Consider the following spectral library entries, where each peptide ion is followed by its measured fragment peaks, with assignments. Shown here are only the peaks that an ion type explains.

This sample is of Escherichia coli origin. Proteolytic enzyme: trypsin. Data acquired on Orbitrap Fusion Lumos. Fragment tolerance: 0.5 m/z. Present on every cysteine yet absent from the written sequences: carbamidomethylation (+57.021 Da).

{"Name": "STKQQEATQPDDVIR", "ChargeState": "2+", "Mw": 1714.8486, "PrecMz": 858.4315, "mass_to_charge": [175.1, 271.1, 288.0, 299.2, 387.2, 427.1, 445.2, 502.3, 503.2, 599.2, 636.3, 697.3, 714.4, 842.4, 943.4, 944.3, 1014.5, 1015.4, 1143.4, 1254.6, 1271.6, 1272.5, 1399.6, 1527.8], "rel_int": [83, 31, 20, 36, 56, 100, 62, 82, 20, 22, 28, 32, 91, 19, 69, 28, 81, 19, 69, 27, 57, 29, 52, 20], "ann": ["y1", "y2-NH3", "y2", "b3-H2O", "y3", "b4-H2O", "b4", "y4", "y4 13C", "y5-H2O", "y11(2+)", "y6-NH3", "y6", "y7", "y8", "y8 13C", "y9", "y9 13C", "y10", "y11-NH3", "y11", "y11 13C", "y12", "y13"]}
How sure: almost certain, 99%